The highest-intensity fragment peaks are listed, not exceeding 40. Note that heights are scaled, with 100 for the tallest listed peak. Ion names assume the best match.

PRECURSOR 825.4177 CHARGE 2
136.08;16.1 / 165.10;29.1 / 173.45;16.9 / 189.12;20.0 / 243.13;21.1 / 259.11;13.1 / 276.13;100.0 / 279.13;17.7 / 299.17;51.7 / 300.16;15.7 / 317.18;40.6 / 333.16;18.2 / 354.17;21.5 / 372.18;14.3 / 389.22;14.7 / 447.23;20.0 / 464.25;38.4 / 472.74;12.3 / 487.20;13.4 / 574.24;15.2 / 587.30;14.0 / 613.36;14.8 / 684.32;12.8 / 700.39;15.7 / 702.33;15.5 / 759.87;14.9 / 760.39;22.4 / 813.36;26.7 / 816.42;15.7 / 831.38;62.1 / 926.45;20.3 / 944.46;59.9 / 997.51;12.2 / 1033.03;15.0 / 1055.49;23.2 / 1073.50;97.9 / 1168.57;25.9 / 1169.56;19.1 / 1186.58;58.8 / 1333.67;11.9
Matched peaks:
| m/z | ion |
|---|---|
| 189.12 | y2 +GL |
| 317.18 | y3 +Q |
| 464.25 | y4 +F |
| 243.13 | b2 +[Formyl]-LT |
| 372.18 | b3 +E |
| 487.20 | b4 +D |
| 574.24 | b5 +S |
| 702.33 | b6 +K |
| 831.38 | b7 +E |
| 944.46 | b8 +I |
| 472.74 | b8(2+) |
| 1073.50 | b9 +E |
| 1186.58 | b10 +I |
| 1333.67 | b11 +F |
| 759.87 | b13(2+) +QG |
| 299.17 | y3-18 |
| 300.16 | y3-17 |
| 447.23 | y4-17 |
| 354.17 | b3-18 |
| 684.32 | b6-18 |
| 813.36 | b7-18 |
| 926.45 | b8-18 |
| 1055.49 | b9-18 |
| 1168.57 | b10-18 |
| 1169.56 | b10-17 |
| 276.13 | int(FQ) |
| 333.16 | int(FQG) |
| 389.22 | int(IFQ) |
Possible identities:
#1 [Formyl]-LTEDSKEIEIFQGL 0.85
#2 another sequence or form 0.15
Bond coverage: 12 of 13
Observed mass: 1648.821 Da
Residues whose order the peaks leave open: L1-T2

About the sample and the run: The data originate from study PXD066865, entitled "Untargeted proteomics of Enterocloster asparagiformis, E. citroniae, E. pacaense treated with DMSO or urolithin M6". The protease used was trypsin. Instrument used: Orbitrap Fusion.